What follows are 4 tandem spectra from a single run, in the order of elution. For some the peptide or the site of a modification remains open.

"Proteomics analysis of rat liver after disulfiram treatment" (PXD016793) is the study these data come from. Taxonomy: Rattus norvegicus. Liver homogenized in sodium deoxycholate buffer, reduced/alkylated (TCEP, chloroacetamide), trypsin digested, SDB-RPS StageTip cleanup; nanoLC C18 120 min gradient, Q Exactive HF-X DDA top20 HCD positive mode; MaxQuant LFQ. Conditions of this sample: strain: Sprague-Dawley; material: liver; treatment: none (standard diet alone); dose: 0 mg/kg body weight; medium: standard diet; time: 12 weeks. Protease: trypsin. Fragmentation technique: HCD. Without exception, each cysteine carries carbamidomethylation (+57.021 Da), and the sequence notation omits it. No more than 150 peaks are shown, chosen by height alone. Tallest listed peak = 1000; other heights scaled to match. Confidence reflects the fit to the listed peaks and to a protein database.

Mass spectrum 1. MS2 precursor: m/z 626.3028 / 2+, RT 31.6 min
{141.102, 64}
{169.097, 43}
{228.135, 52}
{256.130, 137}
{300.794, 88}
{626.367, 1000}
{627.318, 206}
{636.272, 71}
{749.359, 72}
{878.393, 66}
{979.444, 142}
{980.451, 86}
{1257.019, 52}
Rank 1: none found

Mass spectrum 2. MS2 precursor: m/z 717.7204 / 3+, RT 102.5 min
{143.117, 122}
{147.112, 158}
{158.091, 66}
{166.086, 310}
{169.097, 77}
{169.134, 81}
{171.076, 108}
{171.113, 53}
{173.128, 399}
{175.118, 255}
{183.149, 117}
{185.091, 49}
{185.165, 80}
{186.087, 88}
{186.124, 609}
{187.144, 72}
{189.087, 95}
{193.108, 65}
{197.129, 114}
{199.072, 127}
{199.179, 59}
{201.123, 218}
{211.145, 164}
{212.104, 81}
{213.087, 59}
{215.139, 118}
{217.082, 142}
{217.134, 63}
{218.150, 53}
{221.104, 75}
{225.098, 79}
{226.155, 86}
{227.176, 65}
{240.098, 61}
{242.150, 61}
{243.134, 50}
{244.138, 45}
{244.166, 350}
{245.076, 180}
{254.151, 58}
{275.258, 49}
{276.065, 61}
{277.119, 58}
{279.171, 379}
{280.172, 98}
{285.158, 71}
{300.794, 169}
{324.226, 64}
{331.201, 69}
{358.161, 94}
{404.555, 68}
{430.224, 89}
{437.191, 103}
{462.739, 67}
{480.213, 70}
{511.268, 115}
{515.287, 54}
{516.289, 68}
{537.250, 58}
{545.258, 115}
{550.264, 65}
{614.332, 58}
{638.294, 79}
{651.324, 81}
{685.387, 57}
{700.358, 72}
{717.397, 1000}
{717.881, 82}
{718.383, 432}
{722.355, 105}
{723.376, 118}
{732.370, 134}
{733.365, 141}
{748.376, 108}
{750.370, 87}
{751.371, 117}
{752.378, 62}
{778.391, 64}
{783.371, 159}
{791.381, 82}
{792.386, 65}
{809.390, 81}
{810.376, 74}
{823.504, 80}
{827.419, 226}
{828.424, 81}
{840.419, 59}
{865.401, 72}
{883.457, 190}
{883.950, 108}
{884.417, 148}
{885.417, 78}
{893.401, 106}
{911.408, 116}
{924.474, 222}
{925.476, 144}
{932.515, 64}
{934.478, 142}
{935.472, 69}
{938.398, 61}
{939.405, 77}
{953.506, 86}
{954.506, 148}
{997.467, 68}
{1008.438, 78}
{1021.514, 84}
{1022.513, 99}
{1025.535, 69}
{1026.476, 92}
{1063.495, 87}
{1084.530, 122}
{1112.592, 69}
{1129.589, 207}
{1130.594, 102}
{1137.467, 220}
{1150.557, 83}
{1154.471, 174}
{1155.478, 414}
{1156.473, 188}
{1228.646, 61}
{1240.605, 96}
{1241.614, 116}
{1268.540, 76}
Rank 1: no reliable match

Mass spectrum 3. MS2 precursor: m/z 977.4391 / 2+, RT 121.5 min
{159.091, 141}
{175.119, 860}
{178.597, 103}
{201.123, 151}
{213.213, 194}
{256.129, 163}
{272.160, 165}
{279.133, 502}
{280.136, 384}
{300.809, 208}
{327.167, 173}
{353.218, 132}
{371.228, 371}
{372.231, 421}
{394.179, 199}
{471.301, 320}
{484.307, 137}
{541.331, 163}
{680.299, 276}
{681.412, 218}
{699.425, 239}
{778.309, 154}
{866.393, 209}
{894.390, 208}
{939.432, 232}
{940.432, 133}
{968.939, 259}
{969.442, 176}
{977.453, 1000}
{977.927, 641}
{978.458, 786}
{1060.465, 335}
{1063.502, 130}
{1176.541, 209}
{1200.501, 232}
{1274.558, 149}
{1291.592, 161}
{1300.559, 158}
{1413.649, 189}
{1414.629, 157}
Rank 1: no peptide assigned

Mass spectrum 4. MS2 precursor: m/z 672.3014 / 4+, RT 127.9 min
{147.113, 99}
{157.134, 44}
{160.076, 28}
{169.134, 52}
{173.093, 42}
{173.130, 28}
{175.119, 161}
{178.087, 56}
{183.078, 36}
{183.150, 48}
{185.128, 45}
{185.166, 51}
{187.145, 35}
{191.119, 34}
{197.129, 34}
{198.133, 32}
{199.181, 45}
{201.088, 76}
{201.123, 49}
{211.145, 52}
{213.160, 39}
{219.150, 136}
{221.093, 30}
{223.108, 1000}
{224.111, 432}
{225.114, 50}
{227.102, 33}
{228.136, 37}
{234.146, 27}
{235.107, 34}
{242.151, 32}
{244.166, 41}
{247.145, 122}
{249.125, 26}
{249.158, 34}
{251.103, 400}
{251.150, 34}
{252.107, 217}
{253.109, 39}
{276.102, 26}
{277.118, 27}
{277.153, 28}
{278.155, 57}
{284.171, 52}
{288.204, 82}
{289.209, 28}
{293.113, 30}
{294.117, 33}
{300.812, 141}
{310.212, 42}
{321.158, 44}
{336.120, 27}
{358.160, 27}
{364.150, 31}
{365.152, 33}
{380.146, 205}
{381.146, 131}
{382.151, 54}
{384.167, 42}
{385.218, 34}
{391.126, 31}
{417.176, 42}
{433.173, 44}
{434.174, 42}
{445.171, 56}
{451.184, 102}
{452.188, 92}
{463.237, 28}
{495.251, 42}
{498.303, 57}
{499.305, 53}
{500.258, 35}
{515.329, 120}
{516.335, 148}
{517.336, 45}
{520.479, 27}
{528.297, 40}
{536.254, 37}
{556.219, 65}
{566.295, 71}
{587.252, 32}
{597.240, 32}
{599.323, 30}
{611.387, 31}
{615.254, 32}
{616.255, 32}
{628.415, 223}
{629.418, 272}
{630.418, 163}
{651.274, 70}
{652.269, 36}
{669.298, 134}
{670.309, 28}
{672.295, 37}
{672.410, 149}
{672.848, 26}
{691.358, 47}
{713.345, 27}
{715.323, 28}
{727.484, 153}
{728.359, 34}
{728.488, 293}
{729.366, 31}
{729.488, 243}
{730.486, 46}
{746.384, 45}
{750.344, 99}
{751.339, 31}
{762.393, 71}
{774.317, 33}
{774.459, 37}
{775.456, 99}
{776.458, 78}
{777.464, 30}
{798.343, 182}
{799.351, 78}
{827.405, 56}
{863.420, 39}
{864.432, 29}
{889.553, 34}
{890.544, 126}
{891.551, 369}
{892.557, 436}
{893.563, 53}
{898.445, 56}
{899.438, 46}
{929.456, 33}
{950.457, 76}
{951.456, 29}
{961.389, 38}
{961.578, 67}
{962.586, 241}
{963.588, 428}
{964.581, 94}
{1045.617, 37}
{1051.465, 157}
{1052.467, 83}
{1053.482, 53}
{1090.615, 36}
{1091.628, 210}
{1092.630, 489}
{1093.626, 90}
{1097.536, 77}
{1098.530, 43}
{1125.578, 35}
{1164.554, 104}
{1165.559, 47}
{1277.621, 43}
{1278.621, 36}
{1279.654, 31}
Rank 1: unassigned
Seems to contain ions of: SYEAYVLNIIR (2+, m/z 670.87): y1 175.12, b2 251.10, y2 288.20, b3 380.15, b4 451.18, y4 515.33, y5 628.42, y6 727.48, y7 890.54, y8 961.58